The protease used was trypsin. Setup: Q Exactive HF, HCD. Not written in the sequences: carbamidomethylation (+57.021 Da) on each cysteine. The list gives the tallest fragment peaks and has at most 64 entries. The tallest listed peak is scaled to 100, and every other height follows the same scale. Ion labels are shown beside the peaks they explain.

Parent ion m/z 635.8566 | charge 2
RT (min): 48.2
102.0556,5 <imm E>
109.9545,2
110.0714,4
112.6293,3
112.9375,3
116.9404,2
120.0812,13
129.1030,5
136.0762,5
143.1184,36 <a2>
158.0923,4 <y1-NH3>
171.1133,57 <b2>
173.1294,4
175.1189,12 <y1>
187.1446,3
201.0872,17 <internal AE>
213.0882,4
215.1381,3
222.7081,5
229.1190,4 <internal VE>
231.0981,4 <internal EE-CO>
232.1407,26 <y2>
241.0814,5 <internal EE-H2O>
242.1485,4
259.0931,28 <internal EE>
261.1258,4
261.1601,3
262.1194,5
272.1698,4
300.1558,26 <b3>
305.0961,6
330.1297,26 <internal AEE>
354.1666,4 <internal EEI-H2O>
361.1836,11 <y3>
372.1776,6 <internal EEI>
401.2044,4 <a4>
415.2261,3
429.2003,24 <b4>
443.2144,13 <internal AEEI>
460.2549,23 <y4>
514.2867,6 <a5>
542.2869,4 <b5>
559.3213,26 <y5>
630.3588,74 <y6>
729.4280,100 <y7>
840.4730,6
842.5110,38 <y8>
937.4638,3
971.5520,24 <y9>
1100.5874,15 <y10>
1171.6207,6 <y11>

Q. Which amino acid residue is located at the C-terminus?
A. Arginine (R)

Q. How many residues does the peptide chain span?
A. A total of 12 residues.

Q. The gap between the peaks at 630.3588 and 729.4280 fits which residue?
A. That is a gap of 99.0692, so it matches valine (V) (residue mass 99.0684).

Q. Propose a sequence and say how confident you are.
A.
* VAEEIVAVVEGR [confident]